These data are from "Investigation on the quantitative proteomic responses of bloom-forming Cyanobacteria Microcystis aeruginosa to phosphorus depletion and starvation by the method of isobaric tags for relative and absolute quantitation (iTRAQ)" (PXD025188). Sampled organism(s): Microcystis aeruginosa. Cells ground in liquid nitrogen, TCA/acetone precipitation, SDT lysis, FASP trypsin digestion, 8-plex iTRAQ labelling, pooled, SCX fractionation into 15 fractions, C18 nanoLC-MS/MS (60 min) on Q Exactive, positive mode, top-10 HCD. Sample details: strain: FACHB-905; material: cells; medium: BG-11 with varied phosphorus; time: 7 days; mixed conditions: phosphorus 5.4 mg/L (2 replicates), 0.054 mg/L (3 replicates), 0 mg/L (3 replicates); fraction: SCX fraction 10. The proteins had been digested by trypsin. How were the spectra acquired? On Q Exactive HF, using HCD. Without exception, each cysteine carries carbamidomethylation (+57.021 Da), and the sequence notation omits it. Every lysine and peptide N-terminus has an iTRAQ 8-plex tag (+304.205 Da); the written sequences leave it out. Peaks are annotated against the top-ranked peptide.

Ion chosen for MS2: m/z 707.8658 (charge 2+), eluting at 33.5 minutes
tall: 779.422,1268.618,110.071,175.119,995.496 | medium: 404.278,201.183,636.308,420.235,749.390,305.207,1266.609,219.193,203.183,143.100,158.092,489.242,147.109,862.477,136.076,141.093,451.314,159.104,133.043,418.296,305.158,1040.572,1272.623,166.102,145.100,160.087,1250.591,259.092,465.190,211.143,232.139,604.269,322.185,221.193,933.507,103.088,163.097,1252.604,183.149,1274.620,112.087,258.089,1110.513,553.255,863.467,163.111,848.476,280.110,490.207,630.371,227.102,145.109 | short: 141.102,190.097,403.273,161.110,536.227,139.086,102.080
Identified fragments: {"175.119": "y1 +R", "322.185": "y2 +F", "553.255": "y4 +AC", "779.422": "y6 +LL", "995.496": "y8 +TD", "420.235": "b1 +D", "636.308": "b3 +TD", "749.390": "b4 +L", "862.477": "b5 +L", "933.507": "b6 +A", "158.092": "y1-17", "305.158": "y2-17", "465.190": "y3-17", "536.227": "y4-17", "489.242": "y8-18(2+)", "112.087": "immonium R-17", "133.043": "immonium C(cam)"}
Sequences that fit:
- DTDLLACFR (99%)
PTMs: only the fixed ones; Elemental formula: C54[13C]7H99N16[15N]O19S; Calculated mass: 1413.7229 Da; Mass error: -4.1 ppm; Matched intensity: 36%; Cleavages seen: 7 of 8; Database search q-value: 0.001; Source protein: Ribulose bisphosphate carboxylase large chain (cbbL, B0JVL8); Neutral mass: 1413.717 Da